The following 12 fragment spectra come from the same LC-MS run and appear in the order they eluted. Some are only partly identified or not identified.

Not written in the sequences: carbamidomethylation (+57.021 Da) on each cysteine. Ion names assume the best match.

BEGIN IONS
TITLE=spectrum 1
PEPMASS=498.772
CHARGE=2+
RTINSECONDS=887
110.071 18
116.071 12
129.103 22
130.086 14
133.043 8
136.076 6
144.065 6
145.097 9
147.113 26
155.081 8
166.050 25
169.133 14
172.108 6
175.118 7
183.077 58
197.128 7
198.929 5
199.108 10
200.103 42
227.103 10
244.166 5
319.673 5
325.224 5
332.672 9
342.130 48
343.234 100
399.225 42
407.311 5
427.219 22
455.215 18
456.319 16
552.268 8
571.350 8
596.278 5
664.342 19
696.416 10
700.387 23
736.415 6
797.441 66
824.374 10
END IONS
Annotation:
129.103  y1-H2O
130.086  y1-NH3
147.113  y1
169.133  int(PV-CO)
172.108  a2
183.077  b2-NH3
197.128  int(PV)
199.108  int(PE-CO)
200.103  b2
227.103  int(PE)
325.224  y3-H2O
342.130  int(PED)
343.234  y3
399.225  y7++
455.215  int(PEDI)
456.319  y4
552.268  int(PEDIP)
571.350  y5
700.387  y6
797.441  y7
Hits: {"AQPEDIPVK": "99%"}
Chemical formula: C44H73N11O15 | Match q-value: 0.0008

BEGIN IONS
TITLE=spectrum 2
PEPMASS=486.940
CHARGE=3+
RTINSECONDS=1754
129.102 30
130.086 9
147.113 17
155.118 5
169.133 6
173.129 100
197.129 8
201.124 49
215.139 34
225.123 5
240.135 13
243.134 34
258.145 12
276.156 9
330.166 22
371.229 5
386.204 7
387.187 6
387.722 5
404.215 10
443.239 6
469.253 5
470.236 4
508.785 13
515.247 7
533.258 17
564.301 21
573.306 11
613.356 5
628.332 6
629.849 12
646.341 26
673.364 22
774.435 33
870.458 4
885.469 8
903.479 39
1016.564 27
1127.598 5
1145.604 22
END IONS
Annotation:
129.102  y1-H2O
130.086  y1-NH3
147.113  y1
173.129  a2
201.124  b2
215.139  int(LE-CO)
225.123  int(LE-H2O)
243.134  int(LE)
258.145  y2-H2O
276.156  y2
330.166  int(SLE)
371.229  int(IEK)
386.204  y3-H2O
387.187  y3-NH3
387.722  y6++
404.215  y3
443.239  y7-H2O++
508.785  y8++
515.247  y4-H2O
533.258  y4
564.301  y9-H2O++
573.306  y9++
628.332  y5-H2O
629.849  y10++
646.341  y5
673.364  y11++
774.435  y6
885.469  y7-H2O
903.479  y7
1016.564  y8
1127.598  y9-H2O
1145.604  y9
Hits: {"LSLEIEKLEQEK": "99%"}
Chemical formula: C64H111N15O23 | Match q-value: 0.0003

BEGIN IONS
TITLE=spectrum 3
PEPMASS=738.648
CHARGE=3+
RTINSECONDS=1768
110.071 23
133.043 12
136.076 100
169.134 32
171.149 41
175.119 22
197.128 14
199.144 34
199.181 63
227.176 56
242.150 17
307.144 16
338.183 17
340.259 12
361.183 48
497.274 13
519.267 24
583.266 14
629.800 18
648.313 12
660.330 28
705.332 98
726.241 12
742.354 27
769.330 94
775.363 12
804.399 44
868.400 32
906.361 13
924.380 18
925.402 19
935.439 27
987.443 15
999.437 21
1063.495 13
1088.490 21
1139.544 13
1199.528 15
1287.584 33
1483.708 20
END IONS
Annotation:
133.043  immonium C(cam)
136.076  immonium Y
171.149  a2
175.119  y1
199.144  b2
519.267  y4-CH4SO
583.266  y4
648.313  y5-CH4SO
705.332  y6-CH4SO
769.330  y6
804.399  y7-CH4SO
868.400  y7
906.361  b8-H2O
924.380  b8
935.439  y8-CH4SO
999.437  y8
1063.495  y9-CH4SO
Hits: {"VVYTCDEGYQMVGEM(+15.99)NFR": "90%"}
Chemical formula: C94H140N24O32S3 | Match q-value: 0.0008

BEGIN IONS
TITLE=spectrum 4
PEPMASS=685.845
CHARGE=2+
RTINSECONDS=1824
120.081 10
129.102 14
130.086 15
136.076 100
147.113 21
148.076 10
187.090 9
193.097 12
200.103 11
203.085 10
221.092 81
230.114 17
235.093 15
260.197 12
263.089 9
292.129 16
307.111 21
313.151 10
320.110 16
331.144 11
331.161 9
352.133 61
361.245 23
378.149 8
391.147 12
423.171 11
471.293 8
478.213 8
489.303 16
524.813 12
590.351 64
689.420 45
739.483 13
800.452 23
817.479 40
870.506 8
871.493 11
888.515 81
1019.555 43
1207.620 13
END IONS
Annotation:
129.102  y1-H2O
130.086  y1-NH3
136.076  immonium Y
147.113  y1
193.097  a2
200.103  int(AQ)
203.085  int(MA)
221.092  b2
230.114  int(TQ)
235.093  int(MM-CO)
260.197  y2
263.089  int(MM)
313.151  int(TQT-H2O)
320.110  int(GMM)
331.144  int(MAQ)
331.161  int(TQT)
352.133  b3
361.245  y3
391.147  int(GMMA)
471.293  y4-H2O
489.303  y4
590.351  y5
689.420  y6
800.452  y7-NH3
817.479  y7
870.506  y8-H2O
871.493  y8-NH3
888.515  y8
1019.555  y9
1207.620  y11
Hits: {"YGMMAQVTQTLK": "99%"}
Chemical formula: C59H99N15O18S2 | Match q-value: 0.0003

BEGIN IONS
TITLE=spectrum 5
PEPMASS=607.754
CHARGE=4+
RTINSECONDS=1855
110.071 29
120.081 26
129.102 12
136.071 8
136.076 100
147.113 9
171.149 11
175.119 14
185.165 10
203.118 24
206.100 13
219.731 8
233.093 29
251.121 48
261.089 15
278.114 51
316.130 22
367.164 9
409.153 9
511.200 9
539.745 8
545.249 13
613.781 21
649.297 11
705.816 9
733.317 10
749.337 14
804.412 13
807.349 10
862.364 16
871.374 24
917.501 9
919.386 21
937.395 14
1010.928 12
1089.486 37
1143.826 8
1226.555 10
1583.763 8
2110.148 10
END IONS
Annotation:
110.071  immonium H
120.081  immonium F
136.076  immonium Y
175.119  y1
261.089  b2-NH3
278.114  b2
367.164  y5++
409.153  b3
545.249  y9++
613.781  y10++
649.297  y11++
733.317  y5
749.337  y13++
862.364  y6
871.374  y15++
919.386  y7
1089.486  y9
1226.555  y10
Hits: {"YNMFMEDAEAHGIGEHNFCR": "99%"}
Chemical formula: C103H146N30O33S3 | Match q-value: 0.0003

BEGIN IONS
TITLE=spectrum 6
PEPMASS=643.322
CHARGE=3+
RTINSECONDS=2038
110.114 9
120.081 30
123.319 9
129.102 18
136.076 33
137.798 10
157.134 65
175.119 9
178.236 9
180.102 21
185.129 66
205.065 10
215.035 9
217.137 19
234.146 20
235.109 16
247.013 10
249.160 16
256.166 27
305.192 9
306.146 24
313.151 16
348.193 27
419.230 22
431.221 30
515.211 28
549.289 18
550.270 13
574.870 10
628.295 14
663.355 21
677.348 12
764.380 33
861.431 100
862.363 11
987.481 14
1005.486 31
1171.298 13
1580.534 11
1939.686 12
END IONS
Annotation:
129.102  y1-H2O
136.076  immonium Y
157.134  a2
185.129  b2
205.065  int(M(+15.99)G)
234.146  y2
235.109  int(AY)
256.166  b3
306.146  int(AAY)
313.151  int(PSQ)
348.193  int(AYL)
419.230  b4
431.221  y8++
515.211  int(PSQSD)
549.289  y5
628.295  int(PSQSDI)
663.355  b6
677.348  y6
764.380  y7
861.431  y8
987.481  y10-H2O
1005.486  y10
Hits: {"LAAYLMLM(+15.99)GSPSQSDISK": "95%"}
Chemical formula: C83H138N20O28S2 | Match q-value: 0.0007

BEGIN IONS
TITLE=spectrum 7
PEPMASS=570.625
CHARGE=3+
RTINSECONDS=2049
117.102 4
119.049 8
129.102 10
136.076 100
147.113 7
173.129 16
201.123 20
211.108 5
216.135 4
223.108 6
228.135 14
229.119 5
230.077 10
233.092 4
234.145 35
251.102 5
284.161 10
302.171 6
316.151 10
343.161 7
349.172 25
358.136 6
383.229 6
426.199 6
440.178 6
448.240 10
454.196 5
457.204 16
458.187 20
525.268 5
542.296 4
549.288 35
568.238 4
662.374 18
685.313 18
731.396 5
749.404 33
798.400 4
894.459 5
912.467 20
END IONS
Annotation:
129.102  y1-H2O
136.076  immonium Y
147.113  y1
173.129  int(SL-CO)
201.123  int(SL)
211.108  b2-NH3
216.135  y2-H2O
223.108  int(YS-CO)
228.135  b2
229.119  int(DI)
230.077  int(ND)
233.092  int(YS-H2O)
234.145  y2
251.102  int(YS)
284.161  int(SLT-H2O)
302.171  int(SLT)
316.151  int(TVD)
343.161  int(NDI)
349.172  y3
358.136  int(QND)
440.178  b4-NH3
448.240  y4
457.204  b4
458.187  int(NDID)
549.288  y5
662.374  y6
685.313  b6
731.396  y7-H2O
749.404  y7
798.400  b7
894.459  y8-H2O
912.467  y8
Hits: {"VQNDIDIYSLTVDSK": "99%"}
Chemical formula: C74H120N18O28 | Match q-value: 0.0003

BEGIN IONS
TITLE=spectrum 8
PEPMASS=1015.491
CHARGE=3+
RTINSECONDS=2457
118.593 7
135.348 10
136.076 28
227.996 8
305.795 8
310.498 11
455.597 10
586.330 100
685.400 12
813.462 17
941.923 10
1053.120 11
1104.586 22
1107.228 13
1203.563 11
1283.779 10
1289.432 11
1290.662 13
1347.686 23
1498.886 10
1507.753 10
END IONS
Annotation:
136.076  immonium Y
586.330  y6
685.400  y7
813.462  y8
1104.586  y10
1290.662  y11
1347.686  y12
Hits: {"VSITCSGSSNNIGSYAVGWYQQVPGSGLR": "60%"}

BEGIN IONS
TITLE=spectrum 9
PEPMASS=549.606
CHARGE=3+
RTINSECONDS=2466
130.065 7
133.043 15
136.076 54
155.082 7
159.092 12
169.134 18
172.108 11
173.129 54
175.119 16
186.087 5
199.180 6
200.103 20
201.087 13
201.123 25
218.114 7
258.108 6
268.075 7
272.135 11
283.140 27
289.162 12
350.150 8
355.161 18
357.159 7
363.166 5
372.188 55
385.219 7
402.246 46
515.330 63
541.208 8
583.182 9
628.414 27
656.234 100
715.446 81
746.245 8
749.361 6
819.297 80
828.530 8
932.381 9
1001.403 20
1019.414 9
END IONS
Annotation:
133.043  immonium C(cam)
136.076  immonium Y
159.092  immonium W
173.129  a2
200.103  y2-H2O
201.087  y2-NH3
201.123  b2
218.114  y2
258.108  y3-NH3
283.140  int(PGQ)
355.161  y4-NH3
357.159  int(CPV)
363.166  int(AQY)
372.188  y4
749.361  b6
Hits: {"SIAQYWLGCPVPGQA": "90%"}
Chemical formula: C75H111N19O21S | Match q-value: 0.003

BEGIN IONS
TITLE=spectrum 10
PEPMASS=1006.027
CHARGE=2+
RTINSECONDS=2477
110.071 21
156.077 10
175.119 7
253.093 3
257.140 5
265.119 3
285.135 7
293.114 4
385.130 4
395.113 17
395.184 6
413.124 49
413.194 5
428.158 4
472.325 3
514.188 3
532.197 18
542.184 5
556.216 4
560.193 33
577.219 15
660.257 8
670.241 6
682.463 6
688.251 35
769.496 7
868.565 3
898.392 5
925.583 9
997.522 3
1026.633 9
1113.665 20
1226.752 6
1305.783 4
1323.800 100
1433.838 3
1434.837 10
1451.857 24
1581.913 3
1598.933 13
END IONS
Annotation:
110.071  immonium H
175.119  y1
253.093  int(DH)
257.140  int(HF-CO)
285.135  int(HF)
385.130  a3
395.113  b3-H2O
413.124  b3
413.194  int(HFQ)
472.325  y4
532.197  a4
542.184  b4-H2O
560.193  b4
660.257  a5
670.241  b5-H2O
682.463  y6
688.251  b5
769.496  y7
868.565  y8
898.392  b7
925.583  y9
997.522  parent-NH3++
1026.633  y10
1113.665  y11
1226.752  y12
1305.783  y13-H2O
1323.800  y13
1433.838  y14-H2O
1434.837  y14-NH3
1451.857  y14
1581.913  y15-NH3
1598.933  y15
Hits: {"CDHFQPISTGVSPLALIR": "99%"}
Chemical formula: C89H143N25O26S | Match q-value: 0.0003

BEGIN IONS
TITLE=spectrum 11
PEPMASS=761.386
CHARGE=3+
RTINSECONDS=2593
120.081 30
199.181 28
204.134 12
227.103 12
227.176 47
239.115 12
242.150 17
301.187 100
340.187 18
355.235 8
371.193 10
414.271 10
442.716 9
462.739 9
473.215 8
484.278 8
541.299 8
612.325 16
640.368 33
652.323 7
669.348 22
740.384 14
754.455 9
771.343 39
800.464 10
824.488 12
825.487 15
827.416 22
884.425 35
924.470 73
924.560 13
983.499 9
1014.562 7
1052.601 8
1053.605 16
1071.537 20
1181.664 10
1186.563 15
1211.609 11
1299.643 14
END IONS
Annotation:
120.081  immonium F
239.115  b2
442.716  b8++
462.739  y9++
473.215  b4
612.325  y5
652.323  y6-NH3
669.348  y6
740.384  y7
771.343  b7
827.416  y8
884.425  b8
924.470  y9
983.499  b9
1071.537  y10
1186.563  y11
1211.609  b11
1299.643  y12
Hits: {"THFSPSNIVLDFPSAGPGPWR": "99%"}
Chemical formula: C106H152N28O29 | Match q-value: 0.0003
Probably mixed in: LLLQEVALPEIPGK [z=2] - y2 204.134, b2 227.176, y3 301.187, y4 414.271, y6 640.368, y8 824.488, y10 1052.601

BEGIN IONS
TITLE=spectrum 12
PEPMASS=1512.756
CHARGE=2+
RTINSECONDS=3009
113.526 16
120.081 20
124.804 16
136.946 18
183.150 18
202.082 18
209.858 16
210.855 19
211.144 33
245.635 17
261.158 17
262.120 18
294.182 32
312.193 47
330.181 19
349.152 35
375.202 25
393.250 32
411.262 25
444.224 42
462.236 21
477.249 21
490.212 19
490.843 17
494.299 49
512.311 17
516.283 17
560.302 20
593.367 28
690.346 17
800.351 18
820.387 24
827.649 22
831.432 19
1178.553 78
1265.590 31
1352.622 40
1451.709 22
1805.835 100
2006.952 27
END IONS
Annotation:
120.081  immonium F
183.150  int(PI-CO)
202.082  int(NS)
211.144  int(PI)
261.158  b2
262.120  int(FN)
294.182  int(PIT-H2O)
312.193  int(PIT)
349.152  int(FNS)
375.202  b3
411.262  int(PITV)
444.224  b4-H2O
462.236  b4
490.212  int(PNFM)
512.311  int(PITVT)
560.302  y5
820.387  y7
1178.553  y10
1265.590  y11
1352.622  y12
1451.709  y13
1805.835  y16
Hits: {"LFNSFPITVTVPQEVSSPNFMENVAEK": "90%"}
Chemical formula: C137H210N32O43S | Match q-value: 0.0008

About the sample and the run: For digestion, trypsin was used. MS used: Q Exactive.